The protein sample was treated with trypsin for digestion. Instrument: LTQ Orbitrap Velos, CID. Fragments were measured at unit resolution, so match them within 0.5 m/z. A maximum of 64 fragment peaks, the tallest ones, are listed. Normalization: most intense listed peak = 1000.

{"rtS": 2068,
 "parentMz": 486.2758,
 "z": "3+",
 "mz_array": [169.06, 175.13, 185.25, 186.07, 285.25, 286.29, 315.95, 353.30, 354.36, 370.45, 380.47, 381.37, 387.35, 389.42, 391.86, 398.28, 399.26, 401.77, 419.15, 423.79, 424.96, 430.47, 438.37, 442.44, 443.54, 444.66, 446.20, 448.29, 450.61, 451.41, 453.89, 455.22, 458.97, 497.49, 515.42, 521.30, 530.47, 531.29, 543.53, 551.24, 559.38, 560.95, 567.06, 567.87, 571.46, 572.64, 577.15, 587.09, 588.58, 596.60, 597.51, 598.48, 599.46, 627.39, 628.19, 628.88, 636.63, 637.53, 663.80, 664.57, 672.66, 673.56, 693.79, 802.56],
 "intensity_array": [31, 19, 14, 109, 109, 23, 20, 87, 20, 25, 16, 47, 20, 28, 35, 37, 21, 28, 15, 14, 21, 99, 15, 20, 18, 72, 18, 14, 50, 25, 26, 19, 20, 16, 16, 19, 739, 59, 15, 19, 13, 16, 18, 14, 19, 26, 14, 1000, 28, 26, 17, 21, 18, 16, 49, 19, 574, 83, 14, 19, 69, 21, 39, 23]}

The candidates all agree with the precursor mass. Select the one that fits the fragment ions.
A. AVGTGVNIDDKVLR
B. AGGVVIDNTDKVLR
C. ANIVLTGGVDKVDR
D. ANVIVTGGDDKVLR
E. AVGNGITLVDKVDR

Answer: D
For the b and y ions, the match counts are 6 for A, 11 for B, 7 for C, 16 for D and 4 for E.

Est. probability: 99%
Interpreted peaks:
mz,ion
169.06,b(2)-17
186.07,b(2)
285.25,b(3)
387.35,y(3)
398.28,b(4)
401.77,y(7)^2
430.47,y(8)^2
530.47,y(10)^2
587.09,y(11)^2
598.48,b(6)
636.63,y(12)^2
802.56,y(7)